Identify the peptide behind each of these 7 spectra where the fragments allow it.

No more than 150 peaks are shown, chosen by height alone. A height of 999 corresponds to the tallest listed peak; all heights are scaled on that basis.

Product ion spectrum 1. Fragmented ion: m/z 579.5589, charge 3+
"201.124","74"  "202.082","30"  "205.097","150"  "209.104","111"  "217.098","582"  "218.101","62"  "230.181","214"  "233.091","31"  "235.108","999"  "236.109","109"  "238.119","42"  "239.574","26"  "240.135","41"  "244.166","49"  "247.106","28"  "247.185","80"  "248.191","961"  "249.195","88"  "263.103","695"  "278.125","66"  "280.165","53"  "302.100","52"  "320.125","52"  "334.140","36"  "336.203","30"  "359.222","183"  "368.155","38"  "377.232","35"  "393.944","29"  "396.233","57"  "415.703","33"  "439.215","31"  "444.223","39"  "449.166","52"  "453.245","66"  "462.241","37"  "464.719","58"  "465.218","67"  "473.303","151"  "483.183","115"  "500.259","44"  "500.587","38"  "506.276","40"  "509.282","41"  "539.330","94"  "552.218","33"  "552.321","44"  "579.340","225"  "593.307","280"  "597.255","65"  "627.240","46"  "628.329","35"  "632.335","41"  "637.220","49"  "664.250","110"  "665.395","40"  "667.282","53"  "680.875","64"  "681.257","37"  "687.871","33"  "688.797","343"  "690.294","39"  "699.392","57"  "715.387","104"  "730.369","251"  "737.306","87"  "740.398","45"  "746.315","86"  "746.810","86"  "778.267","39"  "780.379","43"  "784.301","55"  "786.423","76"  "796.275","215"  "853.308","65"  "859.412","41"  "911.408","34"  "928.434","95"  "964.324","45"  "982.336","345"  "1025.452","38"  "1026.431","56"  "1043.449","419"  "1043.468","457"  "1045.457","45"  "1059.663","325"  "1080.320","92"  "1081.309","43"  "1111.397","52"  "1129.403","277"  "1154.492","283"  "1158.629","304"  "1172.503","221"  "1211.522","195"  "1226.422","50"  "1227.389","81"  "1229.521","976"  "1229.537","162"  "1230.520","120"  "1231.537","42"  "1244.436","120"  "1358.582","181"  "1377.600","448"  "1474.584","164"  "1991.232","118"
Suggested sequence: FDFGEDS[Phospho]EHSEEPK[Label:2H(4)] [confident]
Fragment matches:
* 205.10 = internal FG
* 230.18 = y2-18
* 235.11 = a2
* 236.11 = a2 M+1
* 248.19 = y2
* 249.20 = y2 M+1
* 263.10 = b2
* 302.10 = internal GED
* 320.13 = internal DFG
* 334.14 = internal FGE
* 359.22 = y3-18
* 377.23 = y3
* 449.17 = internal DFGE
* 464.72 = y8-98^2
* 465.22 = y8-98^2 M+1
* 483.18 = internal EHSE
* 506.28 = y4
* 593.31 = y5
* 664.25 = y11^2
* 688.80 = y12-98^2
* 730.37 = y6
* 746.32 = y13-98^2
* 746.81 = y13-98^2 M+1
* 859.41 = y7
* 928.43 = y8-98
* 1043.45 = y9-98
* 1172.50 = y10-98
* 1229.52 = y11-98
* 1230.52 = y11-98 M+1
* 1474.58 = y12

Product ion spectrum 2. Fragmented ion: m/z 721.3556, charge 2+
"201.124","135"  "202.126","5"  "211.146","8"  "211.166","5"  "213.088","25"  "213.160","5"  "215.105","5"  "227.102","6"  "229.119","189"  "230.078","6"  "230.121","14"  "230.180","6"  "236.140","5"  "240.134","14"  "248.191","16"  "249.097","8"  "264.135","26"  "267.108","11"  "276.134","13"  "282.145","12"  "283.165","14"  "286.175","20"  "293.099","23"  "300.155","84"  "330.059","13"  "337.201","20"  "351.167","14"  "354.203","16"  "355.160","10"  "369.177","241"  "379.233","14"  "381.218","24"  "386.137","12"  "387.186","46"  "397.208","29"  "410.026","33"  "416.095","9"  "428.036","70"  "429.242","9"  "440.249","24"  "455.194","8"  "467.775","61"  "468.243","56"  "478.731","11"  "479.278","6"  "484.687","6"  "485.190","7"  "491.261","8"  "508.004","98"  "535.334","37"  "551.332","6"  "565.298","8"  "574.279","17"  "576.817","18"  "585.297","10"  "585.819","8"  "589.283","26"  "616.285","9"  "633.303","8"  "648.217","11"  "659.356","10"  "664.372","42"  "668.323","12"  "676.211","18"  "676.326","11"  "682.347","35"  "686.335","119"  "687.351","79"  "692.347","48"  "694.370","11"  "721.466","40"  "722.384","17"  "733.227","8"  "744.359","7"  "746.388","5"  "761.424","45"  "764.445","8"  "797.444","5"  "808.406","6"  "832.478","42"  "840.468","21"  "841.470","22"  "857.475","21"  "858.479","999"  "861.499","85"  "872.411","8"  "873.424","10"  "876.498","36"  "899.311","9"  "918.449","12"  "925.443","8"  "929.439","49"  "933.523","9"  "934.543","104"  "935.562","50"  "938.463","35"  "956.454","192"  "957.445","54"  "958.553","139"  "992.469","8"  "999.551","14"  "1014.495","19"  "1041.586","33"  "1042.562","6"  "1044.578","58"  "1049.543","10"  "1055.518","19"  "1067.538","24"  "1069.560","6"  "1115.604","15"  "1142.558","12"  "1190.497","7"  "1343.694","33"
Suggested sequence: DLASVPPELTAS[Phospho]R[Label:13C(6)] [possible]; else DLASVPPELT[Phospho]ASR[Label:13C(6)] [possible]
Localization is not certain.
Fragment matches for the leading candidate:
* 201.12 = a2
* 202.13 = a2 M+1
* 227.10 = internal PE
* 229.12 = b2
* 230.12 = b2 M+1
* 282.15 = b3-18
* 286.18 = internal LTA
* 300.16 = b3
* 369.18 = b4-18
* 381.22 = y7-98^2
* 387.19 = b4
* 468.24 = b5-18
* 478.73 = y8^2
* 479.28 = y9-98^2
* 535.33 = y5-98
* 565.30 = b6-18
* 616.29 = y5-17
* 633.30 = y5
* 664.37 = y6-98
* 761.42 = y7-98
* 858.48 = y8-98
* 956.45 = y8
* 1044.58 = y10-98
* 1055.52 = y9
* 1142.56 = y10

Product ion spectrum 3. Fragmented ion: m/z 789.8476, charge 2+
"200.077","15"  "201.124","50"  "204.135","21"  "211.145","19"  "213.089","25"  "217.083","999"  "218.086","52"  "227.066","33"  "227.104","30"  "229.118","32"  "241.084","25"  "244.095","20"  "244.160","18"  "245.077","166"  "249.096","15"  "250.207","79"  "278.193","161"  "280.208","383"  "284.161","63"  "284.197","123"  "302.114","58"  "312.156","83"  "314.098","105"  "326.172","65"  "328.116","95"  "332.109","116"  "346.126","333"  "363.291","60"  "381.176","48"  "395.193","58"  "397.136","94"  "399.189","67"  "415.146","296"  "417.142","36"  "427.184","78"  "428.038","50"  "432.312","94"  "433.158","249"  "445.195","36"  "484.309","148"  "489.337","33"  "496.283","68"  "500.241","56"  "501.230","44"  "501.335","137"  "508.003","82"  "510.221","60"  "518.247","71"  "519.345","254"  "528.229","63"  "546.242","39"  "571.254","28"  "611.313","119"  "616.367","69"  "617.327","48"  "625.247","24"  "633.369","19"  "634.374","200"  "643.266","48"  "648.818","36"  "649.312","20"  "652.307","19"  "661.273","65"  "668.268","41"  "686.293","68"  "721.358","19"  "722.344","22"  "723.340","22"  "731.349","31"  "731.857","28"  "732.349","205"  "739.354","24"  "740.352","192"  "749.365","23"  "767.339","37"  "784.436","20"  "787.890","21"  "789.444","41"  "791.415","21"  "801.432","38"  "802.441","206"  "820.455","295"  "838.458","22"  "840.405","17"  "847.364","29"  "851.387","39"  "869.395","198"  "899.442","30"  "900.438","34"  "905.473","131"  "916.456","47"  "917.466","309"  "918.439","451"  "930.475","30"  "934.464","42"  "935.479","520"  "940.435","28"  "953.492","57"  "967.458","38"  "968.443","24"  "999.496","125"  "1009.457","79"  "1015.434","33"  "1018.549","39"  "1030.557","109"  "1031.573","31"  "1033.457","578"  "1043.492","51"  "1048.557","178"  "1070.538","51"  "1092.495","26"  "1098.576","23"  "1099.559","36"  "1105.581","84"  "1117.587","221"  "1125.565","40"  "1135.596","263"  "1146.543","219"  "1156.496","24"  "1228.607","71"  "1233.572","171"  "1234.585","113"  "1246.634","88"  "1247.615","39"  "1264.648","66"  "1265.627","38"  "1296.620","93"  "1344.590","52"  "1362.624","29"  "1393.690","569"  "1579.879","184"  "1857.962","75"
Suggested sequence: TDESLDWDSS[Phospho]LVK[Label:2H(4)] [probable]; else TDESLDWDS[Phospho]SLVK[Label:2H(4)] [unlikely]
Localization is not certain.
Fragment matches for the leading candidate:
* 201.12 = internal SL
* 217.08 = b2
* 218.09 = b2 M+1
* 227.07 = internal DE-18
* 229.12 = internal LD
* 245.08 = internal DE
* 250.21 = y2
* 302.11 = internal DW
* 314.10 = internal DES-18
* 328.12 = b3-18
* 332.11 = internal DES
* 346.13 = b3
* 363.29 = y3
* 415.15 = b4-18
* 417.14 = internal DWD
* 432.31 = y4-98
* 433.16 = b4
* 445.20 = internal DESL
* 518.25 = a5
* 519.35 = y5-98
* 528.23 = b5-18
* 546.24 = b5
* 617.33 = y5
* 634.37 = y6-98
* 661.27 = b6
* 732.35 = y6
* 820.46 = y7-98
* 935.48 = y8-98
* 1033.46 = y8
* 1048.56 = y9-98
* 1135.60 = y10-98
* 1146.54 = y9
* 1233.57 = y10
* 1234.59 = y10 M+1
* 1264.65 = y11-98
* 1362.62 = y11

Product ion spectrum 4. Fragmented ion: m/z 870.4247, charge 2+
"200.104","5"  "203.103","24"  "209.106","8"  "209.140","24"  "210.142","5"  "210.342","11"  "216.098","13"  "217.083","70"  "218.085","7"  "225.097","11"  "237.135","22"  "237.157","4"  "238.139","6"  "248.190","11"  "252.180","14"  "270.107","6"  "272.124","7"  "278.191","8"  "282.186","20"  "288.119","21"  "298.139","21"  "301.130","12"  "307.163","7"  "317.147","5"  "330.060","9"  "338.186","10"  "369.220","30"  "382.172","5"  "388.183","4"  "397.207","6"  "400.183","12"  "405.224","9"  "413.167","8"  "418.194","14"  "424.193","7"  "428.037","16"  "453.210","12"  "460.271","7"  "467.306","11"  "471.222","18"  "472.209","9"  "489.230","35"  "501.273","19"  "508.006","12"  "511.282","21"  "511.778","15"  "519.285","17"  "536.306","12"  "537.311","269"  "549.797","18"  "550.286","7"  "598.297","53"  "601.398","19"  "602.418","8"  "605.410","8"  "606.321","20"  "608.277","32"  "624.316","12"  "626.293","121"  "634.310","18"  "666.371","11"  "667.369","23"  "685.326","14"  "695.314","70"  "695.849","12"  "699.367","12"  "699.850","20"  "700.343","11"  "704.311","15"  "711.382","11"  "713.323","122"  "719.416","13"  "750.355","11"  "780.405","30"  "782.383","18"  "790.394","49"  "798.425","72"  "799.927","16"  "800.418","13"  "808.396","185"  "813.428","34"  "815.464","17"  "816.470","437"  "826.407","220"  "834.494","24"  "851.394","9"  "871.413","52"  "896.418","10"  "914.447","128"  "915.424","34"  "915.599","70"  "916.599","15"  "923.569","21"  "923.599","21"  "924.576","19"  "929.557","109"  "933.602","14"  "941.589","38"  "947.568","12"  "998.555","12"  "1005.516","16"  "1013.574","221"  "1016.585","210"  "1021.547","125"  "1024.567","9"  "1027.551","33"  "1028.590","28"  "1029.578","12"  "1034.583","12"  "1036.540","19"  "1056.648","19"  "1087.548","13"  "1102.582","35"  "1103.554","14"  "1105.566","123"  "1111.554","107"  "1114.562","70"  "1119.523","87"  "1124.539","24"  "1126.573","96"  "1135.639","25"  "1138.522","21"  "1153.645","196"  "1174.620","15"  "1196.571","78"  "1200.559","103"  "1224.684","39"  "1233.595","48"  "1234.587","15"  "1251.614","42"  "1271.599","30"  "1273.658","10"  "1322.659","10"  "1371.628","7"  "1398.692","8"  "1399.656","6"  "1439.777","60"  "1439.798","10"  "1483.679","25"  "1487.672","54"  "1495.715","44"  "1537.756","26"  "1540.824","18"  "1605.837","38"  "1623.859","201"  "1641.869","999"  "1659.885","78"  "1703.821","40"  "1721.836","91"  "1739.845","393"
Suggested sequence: TTSQAHSLPLS[Phospho]PASTR[Label:13C(6)] [confident]
Fragment matches:
* 200.10 = internal QA
* 203.10 = b2
* 209.11 = internal AH
* 216.10 = internal SQ
* 225.10 = internal HS
* 272.12 = b3-18
* 282.19 = y2
* 317.15 = internal TSQ
* 369.22 = y3
* 388.18 = internal TSQA
* 400.18 = b4-18
* 418.19 = b4
* 424.19 = internal SQAH
* 471.22 = b5-18
* 472.21 = b5-17
* 489.23 = b5
* 537.31 = y5
* 598.30 = a6
* 608.28 = b6-18
* 626.29 = b6
* 685.33 = a7
* 695.31 = b7-18
* 704.31 = y6
* 713.32 = b7
* 719.42 = y7-98
* 808.40 = b8-18
* 816.47 = y8-98
* 826.41 = b8
* 914.45 = y8
* 929.56 = y9-98
* 1016.59 = y10-98
* 1036.54 = b10
* 1105.57 = b11-98
* 1114.56 = y10
* 1153.65 = y11-98
* 1224.68 = y12-98
* 1233.60 = y11-18
* 1251.61 = y11
* 1273.66 = b13-98
* 1322.66 = y12
* 1371.63 = b13
* 1439.78 = y14-98
* 1537.76 = y14
* 1540.82 = y15-98
* 1739.85 = precursor

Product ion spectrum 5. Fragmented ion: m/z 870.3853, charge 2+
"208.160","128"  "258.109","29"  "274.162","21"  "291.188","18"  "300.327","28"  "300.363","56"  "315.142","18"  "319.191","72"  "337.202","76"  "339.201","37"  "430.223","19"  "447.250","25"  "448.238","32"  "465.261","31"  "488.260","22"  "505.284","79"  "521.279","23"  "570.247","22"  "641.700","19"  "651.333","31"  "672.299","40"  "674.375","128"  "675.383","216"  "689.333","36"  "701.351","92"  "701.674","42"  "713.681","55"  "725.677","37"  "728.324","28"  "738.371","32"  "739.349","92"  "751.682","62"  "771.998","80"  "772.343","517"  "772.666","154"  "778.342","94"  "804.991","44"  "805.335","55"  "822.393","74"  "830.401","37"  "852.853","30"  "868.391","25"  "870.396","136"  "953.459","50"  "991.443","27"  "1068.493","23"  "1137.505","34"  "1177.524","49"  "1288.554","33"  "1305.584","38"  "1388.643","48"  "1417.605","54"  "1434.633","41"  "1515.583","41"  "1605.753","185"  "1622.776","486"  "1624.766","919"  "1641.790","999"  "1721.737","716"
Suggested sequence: QR[Label:13C(6)]VDS[Phospho]DQSSWQEGK[Label:2H(4)] [probable]
Fragment matches:
* 208.16 = y2
* 274.16 = b2-17
* 291.19 = b2
* 319.19 = y3-18
* 337.20 = y3
* 447.25 = y4-18
* 448.24 = y4-17
* 465.26 = y4
* 488.26 = b4-17
* 505.28 = b4
* 651.33 = y5
* 689.33 = b6-98
* 738.37 = y6
* 953.46 = y8
* 991.44 = b9-98
* 1068.49 = y9
* 1137.51 = y10-98
* 1177.52 = b10-98
* 1305.58 = b11-98
* 1434.63 = b12-98
* 1515.58 = b12-17

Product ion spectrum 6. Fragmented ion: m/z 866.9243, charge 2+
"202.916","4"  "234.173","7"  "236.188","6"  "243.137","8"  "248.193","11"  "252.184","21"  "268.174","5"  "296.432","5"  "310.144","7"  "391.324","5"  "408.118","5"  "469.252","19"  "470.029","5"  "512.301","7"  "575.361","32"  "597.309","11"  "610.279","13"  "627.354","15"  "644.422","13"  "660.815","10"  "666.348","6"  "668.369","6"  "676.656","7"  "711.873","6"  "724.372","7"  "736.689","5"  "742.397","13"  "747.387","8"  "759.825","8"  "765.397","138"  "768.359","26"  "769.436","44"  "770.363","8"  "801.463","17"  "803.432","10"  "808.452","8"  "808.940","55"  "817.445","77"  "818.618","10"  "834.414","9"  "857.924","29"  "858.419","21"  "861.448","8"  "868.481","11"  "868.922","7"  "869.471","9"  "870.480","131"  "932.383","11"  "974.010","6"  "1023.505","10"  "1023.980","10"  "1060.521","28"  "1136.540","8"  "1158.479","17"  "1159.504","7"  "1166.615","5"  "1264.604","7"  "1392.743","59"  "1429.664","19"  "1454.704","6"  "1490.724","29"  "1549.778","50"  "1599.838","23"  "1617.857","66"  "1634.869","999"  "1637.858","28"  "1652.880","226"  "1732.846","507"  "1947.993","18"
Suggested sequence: LEGIR[Label:13C(6)]PES[Phospho]PAQGSGSR[Label:13C(6)] [probable]
Fragment matches:
* 243.14 = b2
* 268.17 = y2
* 469.25 = y5
* 575.36 = b5
* 597.31 = y6
* 660.82 = y12^2
* 668.37 = y13-98^2
* 747.39 = y8-18
* 765.40 = y8
* 768.36 = b15-17^2
* 801.46 = b7
* 834.41 = y9-98
* 857.92 = precursor-18^2
* 858.42 = precursor-18^2 M+1
* 870.48 = b8-98
* 932.38 = y9
* 1060.52 = y11-98
* 1136.54 = b10
* 1158.48 = y11
* 1166.62 = b11-98
* 1264.60 = b11
* 1392.74 = y14-98
* 1490.72 = y14
* 1732.85 = precursor

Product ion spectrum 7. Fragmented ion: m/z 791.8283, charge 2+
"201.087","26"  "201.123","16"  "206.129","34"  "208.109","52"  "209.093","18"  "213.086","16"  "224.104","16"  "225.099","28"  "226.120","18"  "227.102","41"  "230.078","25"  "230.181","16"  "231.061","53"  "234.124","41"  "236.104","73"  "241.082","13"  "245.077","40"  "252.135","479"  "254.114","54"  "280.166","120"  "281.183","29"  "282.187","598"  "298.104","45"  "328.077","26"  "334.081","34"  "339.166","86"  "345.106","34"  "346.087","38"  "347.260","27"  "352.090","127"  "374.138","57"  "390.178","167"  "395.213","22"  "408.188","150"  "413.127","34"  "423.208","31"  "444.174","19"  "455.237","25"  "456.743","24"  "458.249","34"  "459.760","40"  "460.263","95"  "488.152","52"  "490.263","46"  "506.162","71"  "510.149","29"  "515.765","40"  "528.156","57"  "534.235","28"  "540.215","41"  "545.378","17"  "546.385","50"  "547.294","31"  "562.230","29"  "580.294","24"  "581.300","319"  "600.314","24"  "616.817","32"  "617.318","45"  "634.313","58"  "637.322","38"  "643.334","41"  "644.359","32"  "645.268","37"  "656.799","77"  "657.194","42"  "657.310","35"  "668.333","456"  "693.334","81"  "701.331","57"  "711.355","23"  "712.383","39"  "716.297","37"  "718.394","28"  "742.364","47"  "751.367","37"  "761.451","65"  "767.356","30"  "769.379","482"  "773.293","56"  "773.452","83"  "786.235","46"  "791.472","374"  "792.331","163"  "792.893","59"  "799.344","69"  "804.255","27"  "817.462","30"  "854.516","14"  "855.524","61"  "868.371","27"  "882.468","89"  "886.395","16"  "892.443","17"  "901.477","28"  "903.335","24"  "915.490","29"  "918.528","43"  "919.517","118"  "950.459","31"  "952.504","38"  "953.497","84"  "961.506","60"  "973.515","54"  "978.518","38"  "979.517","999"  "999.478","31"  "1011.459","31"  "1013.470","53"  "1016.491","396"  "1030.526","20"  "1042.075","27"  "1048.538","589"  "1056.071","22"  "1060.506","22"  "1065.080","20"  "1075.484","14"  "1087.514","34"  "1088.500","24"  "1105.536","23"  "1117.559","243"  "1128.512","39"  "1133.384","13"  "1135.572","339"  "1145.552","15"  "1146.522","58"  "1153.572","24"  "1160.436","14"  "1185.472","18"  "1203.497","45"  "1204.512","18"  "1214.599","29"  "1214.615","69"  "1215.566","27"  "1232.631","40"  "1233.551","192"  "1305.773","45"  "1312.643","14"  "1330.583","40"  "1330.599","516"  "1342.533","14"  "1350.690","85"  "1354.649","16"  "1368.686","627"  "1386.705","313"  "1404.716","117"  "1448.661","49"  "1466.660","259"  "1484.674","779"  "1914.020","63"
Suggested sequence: T[Phospho]APSS[Phospho]PLTSPSDTR[Label:13C(6)] [confident]
Fragment matches:
* 252.14 = b3-98
* 282.19 = y2
* 334.08 = internal PSS[Phospho]-18
* 339.17 = b4-98
* 352.09 = internal PSS[Phospho]
* 490.26 = y9^2
* 506.16 = b5-98
* 562.23 = internal PSS[Phospho]PL
* 581.30 = y5
* 616.82 = y12-98^2
* 617.32 = y12-98^2 M+1
* 656.80 = y12-18^2
* 668.33 = y6
* 701.33 = y13^2
* 716.30 = b7-98
* 751.37 = y7-18
* 769.38 = y7
* 882.47 = y8
* 961.51 = y9-18
* 979.52 = y9
* 1048.54 = y10-98
* 1128.51 = y10-18
* 1135.57 = y11-98
* 1146.52 = y10
* 1203.50 = b12-98
* 1232.63 = y12-98
* 1233.55 = y11
* 1330.60 = y12

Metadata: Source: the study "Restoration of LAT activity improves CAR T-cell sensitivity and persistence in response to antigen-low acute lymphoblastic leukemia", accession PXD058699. Origin (species): Homo sapiens. Proteins were cut into peptides with trypsin. MS instrument: Q Exactive HF-X. Peaks come from MaxQuant's processed lists, in which most multiply charged fragments are given as 1+.